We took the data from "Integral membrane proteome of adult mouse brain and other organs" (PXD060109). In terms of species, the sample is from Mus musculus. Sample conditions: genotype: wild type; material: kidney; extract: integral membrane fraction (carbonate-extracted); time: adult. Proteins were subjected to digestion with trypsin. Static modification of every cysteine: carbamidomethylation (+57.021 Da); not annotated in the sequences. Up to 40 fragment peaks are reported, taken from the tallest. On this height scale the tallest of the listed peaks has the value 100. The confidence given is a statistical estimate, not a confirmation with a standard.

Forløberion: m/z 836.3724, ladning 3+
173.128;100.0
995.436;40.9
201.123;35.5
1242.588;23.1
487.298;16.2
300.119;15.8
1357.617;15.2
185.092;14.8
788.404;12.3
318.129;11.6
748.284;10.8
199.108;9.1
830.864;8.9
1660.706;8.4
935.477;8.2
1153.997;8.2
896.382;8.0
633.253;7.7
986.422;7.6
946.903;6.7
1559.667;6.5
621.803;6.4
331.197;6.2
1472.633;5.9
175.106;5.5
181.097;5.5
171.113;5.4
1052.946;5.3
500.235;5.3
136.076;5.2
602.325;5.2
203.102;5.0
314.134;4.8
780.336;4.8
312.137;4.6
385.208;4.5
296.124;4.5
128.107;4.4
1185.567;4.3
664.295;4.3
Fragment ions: y3 +PSK = 331.197; y4 +R = 487.298; y5 +D = 602.325; y6 +W = 788.404; y7 +F = 935.477; y9 +SY = 1185.567; y10 +G = 1242.588; y10²⁺ = 621.803; y11 +N[Deamidated] = 1357.617; y12 +D = 1472.633; y13 +S = 1559.667; y13²⁺ = 780.336; y14 +T = 1660.706; y14²⁺ = 830.864; y15²⁺ +M = 896.382; y16²⁺ +T = 946.903; y17²⁺ +P = 995.436; y18²⁺ +D = 1052.946; y20²⁺ +TT = 1153.997; b2 +SI = 201.123; y17-H2O²⁺ = 986.422; b4-H2O = 385.208; b5-H2O = 500.235; a2 = 173.128; int(PT-CO) = 171.113; int(TT-CO) = 175.106; int(PT-H2O) = 181.097; int(PS) = 185.092; int(PT) = 199.108; int(TT) = 203.102; int(TDP-H2O) = 296.124; int(TTD-H2O) = 300.119; int(TDP) = 314.134; int(TTD) = 318.129; int(PTMTSD) = 633.253; immonium Y = 136.076
Possible peptides:
* SITTDPTMTSDN[Deamidated]GSYFWDRPSK [99%]
PTMs: deamidation on N12
Chemical formula: C108H159N27O40S
Theoretical neutral mass: 2506.0958 Da
Mass error: -0.2 ppm
Intensity explained: 95%
Bond coverage: 16 of 21
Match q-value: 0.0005
Taxon: Mus musculus